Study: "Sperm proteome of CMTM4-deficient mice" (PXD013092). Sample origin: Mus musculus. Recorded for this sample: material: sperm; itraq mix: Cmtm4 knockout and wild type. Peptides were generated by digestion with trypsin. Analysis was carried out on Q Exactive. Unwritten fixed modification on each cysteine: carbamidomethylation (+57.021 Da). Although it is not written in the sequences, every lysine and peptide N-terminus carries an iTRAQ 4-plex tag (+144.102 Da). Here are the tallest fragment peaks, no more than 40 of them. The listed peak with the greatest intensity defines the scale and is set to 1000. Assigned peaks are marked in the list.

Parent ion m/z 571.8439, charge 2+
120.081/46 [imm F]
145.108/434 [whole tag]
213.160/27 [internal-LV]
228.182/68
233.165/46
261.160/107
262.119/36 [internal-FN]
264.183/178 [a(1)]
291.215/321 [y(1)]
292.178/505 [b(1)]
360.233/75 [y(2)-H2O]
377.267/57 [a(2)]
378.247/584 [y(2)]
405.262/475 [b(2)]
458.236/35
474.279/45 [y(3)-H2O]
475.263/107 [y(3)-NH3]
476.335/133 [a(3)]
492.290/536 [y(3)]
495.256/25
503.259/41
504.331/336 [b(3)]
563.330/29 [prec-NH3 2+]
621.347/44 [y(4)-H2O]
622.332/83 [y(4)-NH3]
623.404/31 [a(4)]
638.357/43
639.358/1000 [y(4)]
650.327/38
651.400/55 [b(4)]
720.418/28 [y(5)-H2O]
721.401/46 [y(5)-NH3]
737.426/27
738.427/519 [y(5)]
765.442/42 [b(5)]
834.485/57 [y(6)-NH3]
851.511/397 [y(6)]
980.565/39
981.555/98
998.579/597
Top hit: FLVFNSK
Conf.: 70%
Lower-ranked matches: FIVFNSK - 30%
Mass alone cannot separate the I and L versions.
Precursor neutral mass: 1141.673 Da